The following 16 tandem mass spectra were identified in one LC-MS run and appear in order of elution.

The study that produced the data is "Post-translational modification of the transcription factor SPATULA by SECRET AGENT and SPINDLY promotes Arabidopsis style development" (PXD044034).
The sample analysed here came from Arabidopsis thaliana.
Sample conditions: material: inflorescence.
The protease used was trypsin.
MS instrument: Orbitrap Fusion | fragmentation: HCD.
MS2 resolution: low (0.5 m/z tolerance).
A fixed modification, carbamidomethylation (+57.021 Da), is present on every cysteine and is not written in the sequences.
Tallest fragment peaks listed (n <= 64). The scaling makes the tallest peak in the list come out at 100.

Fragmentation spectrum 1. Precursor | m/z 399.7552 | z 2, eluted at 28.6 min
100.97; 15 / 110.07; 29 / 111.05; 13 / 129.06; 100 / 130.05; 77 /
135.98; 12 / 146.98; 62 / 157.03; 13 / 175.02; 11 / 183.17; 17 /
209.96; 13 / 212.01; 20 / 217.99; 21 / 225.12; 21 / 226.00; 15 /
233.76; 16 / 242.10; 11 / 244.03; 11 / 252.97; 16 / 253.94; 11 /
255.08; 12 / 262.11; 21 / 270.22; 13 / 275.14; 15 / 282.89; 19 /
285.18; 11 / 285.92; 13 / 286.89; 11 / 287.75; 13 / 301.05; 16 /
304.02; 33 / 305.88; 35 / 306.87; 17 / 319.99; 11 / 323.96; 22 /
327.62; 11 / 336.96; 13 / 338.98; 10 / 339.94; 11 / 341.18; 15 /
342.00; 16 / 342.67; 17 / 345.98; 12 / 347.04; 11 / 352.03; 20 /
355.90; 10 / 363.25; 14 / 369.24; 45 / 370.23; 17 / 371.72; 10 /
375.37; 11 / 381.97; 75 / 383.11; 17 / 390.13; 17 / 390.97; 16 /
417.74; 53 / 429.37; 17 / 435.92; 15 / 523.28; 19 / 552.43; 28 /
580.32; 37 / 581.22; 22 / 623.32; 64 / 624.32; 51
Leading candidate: RIVPGGAK via the M+1 peak
Match probability: 99%
Fragment ions: a1 or y1-H2O = 129.06; y1 = 146.98; y2 = 217.99; a2 = 242.10; b2 = 270.22; y3 = 275.14; a3 = 341.18; b3 = 369.24; prec-H2O^2+ = 390.13; y5 = 429.37; b5 = 523.28; b6 = 580.32

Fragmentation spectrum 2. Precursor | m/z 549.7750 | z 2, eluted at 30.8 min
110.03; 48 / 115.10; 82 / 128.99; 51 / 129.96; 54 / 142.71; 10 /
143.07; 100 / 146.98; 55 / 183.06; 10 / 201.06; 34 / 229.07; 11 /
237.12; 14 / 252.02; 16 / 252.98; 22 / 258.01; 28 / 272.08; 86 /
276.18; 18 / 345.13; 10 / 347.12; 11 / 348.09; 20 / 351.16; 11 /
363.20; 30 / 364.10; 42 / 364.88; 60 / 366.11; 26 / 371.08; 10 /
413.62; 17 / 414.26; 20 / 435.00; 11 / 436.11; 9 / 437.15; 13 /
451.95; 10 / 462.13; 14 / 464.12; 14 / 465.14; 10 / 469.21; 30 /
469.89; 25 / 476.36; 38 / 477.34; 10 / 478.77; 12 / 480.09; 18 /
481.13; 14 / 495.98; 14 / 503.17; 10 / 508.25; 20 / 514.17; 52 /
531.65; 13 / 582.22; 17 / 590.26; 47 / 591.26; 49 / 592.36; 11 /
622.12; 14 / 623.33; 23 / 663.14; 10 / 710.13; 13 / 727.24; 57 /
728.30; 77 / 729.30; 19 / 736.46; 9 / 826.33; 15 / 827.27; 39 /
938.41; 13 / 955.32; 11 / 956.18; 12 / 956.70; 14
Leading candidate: AAEVHN[Deamidated]LSEK
Match probability: 98%
Fragment ions: immonium H = 110.03; a2 = 115.10; y1-H2O = 128.99; b2 = 143.07; y1 = 146.98; y2-H2O = 258.01; b3 = 272.08; y2 = 276.18; y3-H2O = 345.13; y3 = 363.20; y6^2+ = 364.88; b4 = 371.08; y7^2+ = 414.26; y4 = 476.36; y4 isotope = 477.34; y8^2+ = 478.77; b5 = 508.25; y9^2+ = 514.17; y5 = 591.26; y5 isotope = 592.36; b6 = 623.33; y6 = 728.30; y6 isotope = 729.30; b7 = 736.46; y7 = 827.27; y8-H2O = 938.41

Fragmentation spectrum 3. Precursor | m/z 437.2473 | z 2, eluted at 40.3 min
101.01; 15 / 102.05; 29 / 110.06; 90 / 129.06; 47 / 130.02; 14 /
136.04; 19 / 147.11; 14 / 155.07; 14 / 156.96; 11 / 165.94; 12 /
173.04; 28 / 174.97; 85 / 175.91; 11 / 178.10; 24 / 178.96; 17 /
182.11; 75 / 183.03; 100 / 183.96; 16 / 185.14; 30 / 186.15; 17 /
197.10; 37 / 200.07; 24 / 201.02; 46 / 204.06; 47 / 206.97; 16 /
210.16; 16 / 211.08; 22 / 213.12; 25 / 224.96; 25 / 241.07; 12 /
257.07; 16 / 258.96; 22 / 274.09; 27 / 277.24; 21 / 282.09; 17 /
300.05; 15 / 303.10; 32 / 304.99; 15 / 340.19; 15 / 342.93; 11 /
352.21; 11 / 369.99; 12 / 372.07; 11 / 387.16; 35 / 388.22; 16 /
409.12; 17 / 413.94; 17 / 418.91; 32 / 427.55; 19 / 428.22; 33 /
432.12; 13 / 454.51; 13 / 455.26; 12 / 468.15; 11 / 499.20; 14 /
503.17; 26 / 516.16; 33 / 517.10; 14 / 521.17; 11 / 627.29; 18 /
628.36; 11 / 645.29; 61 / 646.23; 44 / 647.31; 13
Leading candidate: QVEELVR via the M+1 peak
Match probability: 99%
Fragment ions: a1 = 101.01; y1 = 174.97; a2 = 200.07; b2-NH3 = 211.08; y2-NH3 = 257.07; y2 = 274.09; y3 = 387.16; b4-H2O = 468.15; y4-NH3 = 499.20; y4 = 516.16; y4 isotope = 517.10; y5-H2O = 627.29; y5 = 645.29

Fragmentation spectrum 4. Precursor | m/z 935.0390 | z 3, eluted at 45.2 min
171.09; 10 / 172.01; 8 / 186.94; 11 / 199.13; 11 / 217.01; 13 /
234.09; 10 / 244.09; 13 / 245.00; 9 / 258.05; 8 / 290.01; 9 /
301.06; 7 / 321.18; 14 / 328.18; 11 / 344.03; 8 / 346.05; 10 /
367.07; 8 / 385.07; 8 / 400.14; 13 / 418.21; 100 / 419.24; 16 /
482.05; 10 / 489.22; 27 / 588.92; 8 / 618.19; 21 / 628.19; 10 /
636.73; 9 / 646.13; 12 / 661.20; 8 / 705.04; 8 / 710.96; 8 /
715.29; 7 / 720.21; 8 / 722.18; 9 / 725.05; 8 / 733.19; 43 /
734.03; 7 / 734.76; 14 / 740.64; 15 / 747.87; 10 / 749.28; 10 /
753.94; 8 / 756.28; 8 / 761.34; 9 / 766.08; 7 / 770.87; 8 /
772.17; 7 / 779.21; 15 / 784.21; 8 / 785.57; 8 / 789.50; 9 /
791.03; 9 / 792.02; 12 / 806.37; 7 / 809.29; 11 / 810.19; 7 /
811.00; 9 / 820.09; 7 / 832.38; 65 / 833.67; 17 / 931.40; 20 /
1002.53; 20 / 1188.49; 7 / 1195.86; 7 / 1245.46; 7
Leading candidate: GNETDEYDCESEEGGEAVVDEAPSSK
Match probability: 99%
Fragment ions: y2 = 234.09; b3 = 301.06; y3 = 321.18; y7^2+ = 367.07; b4-NH3 = 385.07; y4-H2O = 400.14; y4 = 418.21; y4 isotope = 419.24; y5 = 489.22; y6 or a6 = 618.19; b6-H2O = 628.19; b6 = 646.13; y7 = 733.19; y7 isotope = 734.03; b13-H2O^2+ = 770.87; b7 = 809.29; b7 isotope = 810.19; y8 = 832.38; y9 = 931.40; y10 = 1002.53; y12 = 1188.49; y13 = 1245.46

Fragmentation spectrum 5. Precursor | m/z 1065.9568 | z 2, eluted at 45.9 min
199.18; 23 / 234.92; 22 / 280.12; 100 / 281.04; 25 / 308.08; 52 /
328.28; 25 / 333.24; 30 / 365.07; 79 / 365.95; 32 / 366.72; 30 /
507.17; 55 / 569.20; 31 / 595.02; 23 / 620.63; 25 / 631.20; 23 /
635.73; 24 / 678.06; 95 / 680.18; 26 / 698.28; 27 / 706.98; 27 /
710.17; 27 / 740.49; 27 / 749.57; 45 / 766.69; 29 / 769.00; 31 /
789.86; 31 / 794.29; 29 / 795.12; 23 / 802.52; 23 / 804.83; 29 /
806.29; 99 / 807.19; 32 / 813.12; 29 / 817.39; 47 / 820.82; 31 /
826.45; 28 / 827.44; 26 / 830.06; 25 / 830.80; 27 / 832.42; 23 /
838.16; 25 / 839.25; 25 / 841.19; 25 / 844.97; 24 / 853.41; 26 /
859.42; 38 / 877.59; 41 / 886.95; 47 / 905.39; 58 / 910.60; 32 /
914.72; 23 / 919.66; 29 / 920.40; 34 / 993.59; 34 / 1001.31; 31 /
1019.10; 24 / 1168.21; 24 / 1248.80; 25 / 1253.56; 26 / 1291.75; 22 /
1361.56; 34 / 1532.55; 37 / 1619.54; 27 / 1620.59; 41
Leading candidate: CFGFSGGGNNNNVQGNSSGTR
Match probability: 99%
Fragment ions: a2 = 280.12; b2 = 308.08; y3 = 333.24; b3 = 365.07; y5 = 507.17; y7 = 678.06; y16^2+ = 766.69; y8 = 806.29; y8 isotope = 807.19; y9 = 905.39; y13 = 1361.56; y16 = 1532.55; y17 = 1619.54

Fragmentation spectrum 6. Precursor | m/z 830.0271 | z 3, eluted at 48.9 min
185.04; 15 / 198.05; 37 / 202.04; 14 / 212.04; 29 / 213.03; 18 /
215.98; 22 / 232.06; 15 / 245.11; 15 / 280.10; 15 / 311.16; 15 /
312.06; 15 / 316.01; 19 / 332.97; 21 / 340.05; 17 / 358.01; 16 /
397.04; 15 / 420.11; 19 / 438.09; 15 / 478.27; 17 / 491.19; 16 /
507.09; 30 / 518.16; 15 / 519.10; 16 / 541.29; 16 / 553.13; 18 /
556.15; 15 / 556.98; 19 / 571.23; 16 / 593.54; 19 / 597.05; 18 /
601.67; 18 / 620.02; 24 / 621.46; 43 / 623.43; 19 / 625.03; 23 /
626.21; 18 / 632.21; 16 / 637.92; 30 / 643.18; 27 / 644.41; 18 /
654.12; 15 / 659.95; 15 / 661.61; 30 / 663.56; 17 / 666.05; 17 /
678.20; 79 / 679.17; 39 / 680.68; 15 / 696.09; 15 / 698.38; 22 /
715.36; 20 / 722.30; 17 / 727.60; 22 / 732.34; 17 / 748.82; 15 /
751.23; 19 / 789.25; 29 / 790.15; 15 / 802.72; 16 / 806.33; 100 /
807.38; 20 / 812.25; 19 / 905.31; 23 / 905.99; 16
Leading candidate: GSAAACFGFSGGGNNNNVQGNSSGTR
Match probability: 90%
Fragment ions: b3-H2O = 198.05; b3 = 215.98; y6^2+ = 311.16; y3-NH3 = 316.01; b5 = 358.01; y4 = 420.11; y5 = 507.09; b6 = 518.16; b14^2+ = 621.46; y7 = 678.20; y7 isotope = 679.17; y8-NH3 = 789.25; y8-NH3 isotope = 790.15; y8 = 806.33; y8 isotope = 807.38; y9 = 905.31; b19^2+ = 905.99

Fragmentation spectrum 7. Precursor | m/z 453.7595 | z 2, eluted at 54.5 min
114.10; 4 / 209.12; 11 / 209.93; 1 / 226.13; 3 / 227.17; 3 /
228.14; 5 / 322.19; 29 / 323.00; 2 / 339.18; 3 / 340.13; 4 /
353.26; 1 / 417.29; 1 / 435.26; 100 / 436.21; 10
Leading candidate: EVLELFR via the M+1 peak
Match probability: 90%
Fragment ions: y2 = 322.19; y5^2+ = 339.18; y3-H2O = 417.29; y3 = 435.26; y3 isotope = 436.21

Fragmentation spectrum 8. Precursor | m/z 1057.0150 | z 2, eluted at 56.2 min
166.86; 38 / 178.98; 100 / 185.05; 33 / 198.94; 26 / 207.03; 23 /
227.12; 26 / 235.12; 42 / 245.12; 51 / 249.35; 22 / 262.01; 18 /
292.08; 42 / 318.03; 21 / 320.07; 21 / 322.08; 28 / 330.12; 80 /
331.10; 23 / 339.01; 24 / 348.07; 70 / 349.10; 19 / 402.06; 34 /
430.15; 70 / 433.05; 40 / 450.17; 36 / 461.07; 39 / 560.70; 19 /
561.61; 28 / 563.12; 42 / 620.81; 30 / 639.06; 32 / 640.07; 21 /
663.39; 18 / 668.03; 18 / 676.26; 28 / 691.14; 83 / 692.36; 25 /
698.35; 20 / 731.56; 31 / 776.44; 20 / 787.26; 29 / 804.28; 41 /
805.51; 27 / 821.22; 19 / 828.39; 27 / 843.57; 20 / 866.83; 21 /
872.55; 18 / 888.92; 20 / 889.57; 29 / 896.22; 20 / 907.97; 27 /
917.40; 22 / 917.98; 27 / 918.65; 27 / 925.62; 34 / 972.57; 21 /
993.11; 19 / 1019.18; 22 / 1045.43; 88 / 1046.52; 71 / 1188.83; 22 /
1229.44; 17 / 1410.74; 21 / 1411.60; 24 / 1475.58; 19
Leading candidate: ILQPHSQIGAPM[Oxidation]ANPSYLC
Match probability: 90%
Fragment ions: y1 = 178.98; a2 = 198.94; b2 = 227.12; y2 = 292.08; y5 = 639.06; b6 = 676.26; a7 = 776.44; b7-NH3 = 787.26; b7 = 804.28; b8 = 917.40; b10 = 1045.43; b10 isotope = 1046.52

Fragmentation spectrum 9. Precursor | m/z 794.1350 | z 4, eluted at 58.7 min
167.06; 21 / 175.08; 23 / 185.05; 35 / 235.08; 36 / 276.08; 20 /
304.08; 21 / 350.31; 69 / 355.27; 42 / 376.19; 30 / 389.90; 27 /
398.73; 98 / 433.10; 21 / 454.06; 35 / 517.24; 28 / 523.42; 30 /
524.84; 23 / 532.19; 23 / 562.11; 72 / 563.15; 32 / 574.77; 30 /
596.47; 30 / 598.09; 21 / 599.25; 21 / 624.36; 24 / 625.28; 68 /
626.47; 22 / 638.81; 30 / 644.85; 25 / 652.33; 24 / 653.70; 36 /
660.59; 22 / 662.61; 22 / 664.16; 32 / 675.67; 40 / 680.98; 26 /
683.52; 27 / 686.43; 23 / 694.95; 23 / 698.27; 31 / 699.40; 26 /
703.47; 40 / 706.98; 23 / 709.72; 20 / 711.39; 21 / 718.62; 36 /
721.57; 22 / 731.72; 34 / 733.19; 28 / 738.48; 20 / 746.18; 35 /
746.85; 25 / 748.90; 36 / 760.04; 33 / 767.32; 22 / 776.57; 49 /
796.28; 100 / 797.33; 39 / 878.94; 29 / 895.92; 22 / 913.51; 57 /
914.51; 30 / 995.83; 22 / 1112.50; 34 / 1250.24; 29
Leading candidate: LPSYYSPATTTTTASLIGVHGSGDPHADNSR
Match probability: 99%
Fragment ions: y1 = 175.08; y6^2+ = 350.31; y3 = 376.19; y7^2+ = 398.73; a4 = 433.10; y5 = 562.11; y5 isotope = 563.15; b5 = 624.36; y14^2+ = 703.47; b6 = 711.39; y15^2+ = 760.04; y7 = 796.28; y7 isotope = 797.33; y18^2+ = 895.92; b18^2+ = 913.51; y11 = 1112.50

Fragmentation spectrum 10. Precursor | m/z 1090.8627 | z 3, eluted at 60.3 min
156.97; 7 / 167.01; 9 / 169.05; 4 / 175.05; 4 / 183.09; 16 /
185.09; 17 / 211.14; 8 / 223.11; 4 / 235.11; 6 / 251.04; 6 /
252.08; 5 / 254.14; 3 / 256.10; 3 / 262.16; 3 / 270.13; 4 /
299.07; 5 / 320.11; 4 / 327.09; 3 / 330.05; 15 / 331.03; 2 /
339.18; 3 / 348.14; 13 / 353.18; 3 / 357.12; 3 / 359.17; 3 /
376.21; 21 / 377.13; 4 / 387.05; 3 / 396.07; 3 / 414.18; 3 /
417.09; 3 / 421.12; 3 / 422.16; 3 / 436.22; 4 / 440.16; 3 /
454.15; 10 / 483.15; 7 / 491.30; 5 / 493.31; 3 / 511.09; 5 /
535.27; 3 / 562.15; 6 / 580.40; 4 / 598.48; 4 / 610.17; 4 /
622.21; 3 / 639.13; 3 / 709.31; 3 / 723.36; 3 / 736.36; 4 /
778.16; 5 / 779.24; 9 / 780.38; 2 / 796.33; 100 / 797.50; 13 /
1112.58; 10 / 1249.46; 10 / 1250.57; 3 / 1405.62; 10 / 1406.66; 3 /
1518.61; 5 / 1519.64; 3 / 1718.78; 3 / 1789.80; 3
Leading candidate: PLPSYYSPATTTTTASLIGVHGSGDPHADNSR
Match probability: 90%
Fragment ions: y1 = 175.05; a2 = 183.09; b2 = 211.14; y2 = 262.16; y3-NH3 = 359.17; y3 = 376.21; y4 = 491.30; y5 = 562.15; y7-NH3 = 779.24; y7-NH3 isotope = 780.38; y7 = 796.33; y7 isotope = 797.50; y11 = 1112.58; y12 = 1249.46; y12 isotope = 1250.57; y14 = 1405.62; y14 isotope = 1406.66; y15 = 1518.61; y15 isotope = 1519.64; y17 = 1718.78; y18 = 1789.80

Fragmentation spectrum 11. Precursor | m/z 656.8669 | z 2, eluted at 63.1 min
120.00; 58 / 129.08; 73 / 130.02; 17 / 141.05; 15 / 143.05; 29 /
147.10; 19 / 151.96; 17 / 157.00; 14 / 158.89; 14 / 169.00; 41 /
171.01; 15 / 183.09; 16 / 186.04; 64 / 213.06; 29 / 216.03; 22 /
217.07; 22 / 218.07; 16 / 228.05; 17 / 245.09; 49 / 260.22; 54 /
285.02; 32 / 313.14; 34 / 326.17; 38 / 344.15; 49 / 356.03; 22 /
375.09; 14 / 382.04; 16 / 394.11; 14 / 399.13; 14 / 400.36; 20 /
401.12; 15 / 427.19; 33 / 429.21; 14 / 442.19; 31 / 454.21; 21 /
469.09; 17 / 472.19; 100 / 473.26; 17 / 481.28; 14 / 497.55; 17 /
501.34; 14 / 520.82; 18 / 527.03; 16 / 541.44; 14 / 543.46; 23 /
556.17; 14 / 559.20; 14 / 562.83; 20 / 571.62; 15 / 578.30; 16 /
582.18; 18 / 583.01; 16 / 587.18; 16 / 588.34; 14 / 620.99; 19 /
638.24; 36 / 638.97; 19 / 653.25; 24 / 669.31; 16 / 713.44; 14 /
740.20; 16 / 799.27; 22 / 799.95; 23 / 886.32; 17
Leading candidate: GINAASPNKELAK
Match probability: 99%
Fragment ions: y1-H2O = 129.08; a2 = 143.05; y1 = 147.10; b2 = 171.01; b3 = 285.02; y3-H2O = 313.14; b4 = 356.03; a5 = 399.13; y7^2+ = 400.36; b5 = 427.19; y7 = 799.27; y8 = 886.32

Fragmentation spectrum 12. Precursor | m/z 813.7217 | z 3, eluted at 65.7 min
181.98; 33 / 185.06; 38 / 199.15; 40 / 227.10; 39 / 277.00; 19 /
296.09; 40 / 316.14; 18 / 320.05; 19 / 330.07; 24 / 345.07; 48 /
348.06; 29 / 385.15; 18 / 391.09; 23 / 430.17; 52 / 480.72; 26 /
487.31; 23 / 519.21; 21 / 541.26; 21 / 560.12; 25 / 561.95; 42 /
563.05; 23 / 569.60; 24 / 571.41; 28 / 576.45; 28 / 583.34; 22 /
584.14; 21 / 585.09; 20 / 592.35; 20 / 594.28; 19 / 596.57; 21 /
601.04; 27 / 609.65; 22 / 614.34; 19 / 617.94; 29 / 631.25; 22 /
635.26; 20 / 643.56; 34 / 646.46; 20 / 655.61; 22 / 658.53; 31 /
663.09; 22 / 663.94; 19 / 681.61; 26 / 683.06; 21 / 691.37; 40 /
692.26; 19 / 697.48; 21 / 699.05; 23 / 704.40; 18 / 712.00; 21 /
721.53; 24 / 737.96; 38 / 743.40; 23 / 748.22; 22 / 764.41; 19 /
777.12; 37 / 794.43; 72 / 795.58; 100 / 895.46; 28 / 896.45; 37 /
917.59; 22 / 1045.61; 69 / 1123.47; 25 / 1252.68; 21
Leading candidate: ILQPHSQIGAPM[Oxidation]ANPSYLCYY
Match probability: 90%
Fragment ions: y1 = 181.98; a2 = 199.15; b2 = 227.10; y2 = 345.07; b14^2+ = 737.96; b8 = 917.59; b10 = 1045.61

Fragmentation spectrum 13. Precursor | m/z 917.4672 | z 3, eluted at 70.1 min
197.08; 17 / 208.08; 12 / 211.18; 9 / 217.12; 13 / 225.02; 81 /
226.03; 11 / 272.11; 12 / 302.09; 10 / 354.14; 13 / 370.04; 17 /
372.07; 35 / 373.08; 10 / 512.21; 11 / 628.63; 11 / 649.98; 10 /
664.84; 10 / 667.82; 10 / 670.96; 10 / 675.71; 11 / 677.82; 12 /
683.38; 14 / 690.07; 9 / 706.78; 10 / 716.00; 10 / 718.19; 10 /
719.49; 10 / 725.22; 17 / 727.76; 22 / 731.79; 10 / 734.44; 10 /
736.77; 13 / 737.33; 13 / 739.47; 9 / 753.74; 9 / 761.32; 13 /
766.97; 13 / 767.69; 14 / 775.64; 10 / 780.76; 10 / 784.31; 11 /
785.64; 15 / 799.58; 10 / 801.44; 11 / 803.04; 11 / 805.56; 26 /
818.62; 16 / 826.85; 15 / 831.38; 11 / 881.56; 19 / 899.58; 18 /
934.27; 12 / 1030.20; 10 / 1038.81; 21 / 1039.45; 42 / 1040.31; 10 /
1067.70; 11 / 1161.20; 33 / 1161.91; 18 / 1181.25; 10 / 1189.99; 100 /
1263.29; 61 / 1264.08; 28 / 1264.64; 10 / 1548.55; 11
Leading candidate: SHFGPFPLLTSPVEMSREGGLTHPR via the M+1 peak
Match probability: 90%
Fragment ions: a2 = 197.08; b2 = 225.02; y2 = 272.11; b3-H2O = 354.14; b3 = 372.07; b3 isotope = 373.08; y7 = 737.33; y15^2+ or b23^3+ = 826.85; y19^2+ = 1039.45; y21^2+ = 1161.20; y22^2+ = 1189.99; y23^2+ = 1263.29

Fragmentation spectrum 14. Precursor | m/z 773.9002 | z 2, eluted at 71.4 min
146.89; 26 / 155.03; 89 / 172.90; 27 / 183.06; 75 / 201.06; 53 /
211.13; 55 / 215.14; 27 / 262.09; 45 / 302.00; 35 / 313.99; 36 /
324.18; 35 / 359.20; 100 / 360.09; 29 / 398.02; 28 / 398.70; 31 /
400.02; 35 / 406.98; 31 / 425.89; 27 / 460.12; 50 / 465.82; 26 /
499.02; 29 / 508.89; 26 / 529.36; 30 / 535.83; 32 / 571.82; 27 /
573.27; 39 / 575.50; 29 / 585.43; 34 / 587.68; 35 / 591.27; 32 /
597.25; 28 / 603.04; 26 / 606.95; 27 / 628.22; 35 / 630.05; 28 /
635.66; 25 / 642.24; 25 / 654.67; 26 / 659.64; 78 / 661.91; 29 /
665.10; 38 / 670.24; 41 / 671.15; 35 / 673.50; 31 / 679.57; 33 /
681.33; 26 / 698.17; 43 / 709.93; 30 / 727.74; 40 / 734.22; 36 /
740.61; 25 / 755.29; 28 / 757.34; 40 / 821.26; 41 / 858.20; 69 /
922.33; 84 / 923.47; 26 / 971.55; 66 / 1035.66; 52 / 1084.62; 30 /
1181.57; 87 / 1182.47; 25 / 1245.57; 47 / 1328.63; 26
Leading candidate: GPFPLLTSPVEM[Oxidation]SR
Match probability: 90%
Fragment ions: b2 = 155.03; y2 = 262.09; b3 = 302.00; a6 = 597.25; y6 = 734.22; y7 = 821.26; y8 = 922.33; y8 isotope = 923.47; y11 = 1245.57

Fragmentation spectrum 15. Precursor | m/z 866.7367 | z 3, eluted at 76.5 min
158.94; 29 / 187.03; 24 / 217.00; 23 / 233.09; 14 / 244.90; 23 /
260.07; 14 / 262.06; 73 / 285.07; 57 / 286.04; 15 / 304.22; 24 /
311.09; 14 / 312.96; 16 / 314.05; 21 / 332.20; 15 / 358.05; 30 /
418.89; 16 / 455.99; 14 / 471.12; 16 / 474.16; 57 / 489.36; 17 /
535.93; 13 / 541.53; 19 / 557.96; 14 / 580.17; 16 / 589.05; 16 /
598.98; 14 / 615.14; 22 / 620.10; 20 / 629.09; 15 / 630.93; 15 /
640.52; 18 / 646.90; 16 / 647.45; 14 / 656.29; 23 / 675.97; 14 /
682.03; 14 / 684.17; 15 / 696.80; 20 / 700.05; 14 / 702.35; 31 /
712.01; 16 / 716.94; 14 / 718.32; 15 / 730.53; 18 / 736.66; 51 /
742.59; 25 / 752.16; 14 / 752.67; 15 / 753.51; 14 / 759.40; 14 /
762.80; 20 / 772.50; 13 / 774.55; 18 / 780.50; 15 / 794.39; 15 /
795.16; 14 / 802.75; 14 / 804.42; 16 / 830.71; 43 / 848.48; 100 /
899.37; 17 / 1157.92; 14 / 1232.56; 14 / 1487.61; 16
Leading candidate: DAGNITMAIDAYEECLKIDPDSR via the M+1 peak
Match probability: 99%
Fragment ions: b2 = 187.03; y2 = 262.06; b4 = 358.05; b5 = 471.12; y4 = 474.16; y5 = 589.05; y6 = 702.35; y12^2+ = 762.80; y7 = 830.71; y10 = 1232.56

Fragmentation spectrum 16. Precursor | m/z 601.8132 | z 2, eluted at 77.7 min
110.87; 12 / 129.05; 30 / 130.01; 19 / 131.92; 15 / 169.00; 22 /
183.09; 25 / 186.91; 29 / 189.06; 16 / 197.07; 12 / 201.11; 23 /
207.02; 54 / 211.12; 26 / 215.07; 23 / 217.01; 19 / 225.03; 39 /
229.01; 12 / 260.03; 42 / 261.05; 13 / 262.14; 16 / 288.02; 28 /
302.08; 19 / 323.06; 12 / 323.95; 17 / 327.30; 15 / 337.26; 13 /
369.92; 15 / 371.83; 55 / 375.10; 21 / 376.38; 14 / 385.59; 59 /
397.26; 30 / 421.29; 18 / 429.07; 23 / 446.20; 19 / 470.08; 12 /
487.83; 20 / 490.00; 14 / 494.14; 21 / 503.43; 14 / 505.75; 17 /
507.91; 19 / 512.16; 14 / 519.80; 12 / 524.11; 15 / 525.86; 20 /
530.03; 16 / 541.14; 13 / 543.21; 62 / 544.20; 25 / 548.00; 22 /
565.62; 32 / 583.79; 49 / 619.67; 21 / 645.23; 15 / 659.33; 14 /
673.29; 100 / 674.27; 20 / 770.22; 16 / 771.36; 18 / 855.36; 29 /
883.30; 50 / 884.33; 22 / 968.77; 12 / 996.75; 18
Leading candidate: SHFGPFPLLTS
Match probability: 99%
Fragment ions: y2-H2O = 189.06; a2 = 197.07; y2 = 207.02; b2 = 225.03; y3-H2O = 302.08; b3 = 371.83; b7^2+ = 385.59; b4 = 429.07; y6-H2O = 659.33; b6 = 673.29; b6 isotope = 674.27; b7 = 770.22; b8 = 883.30; b8 isotope = 884.33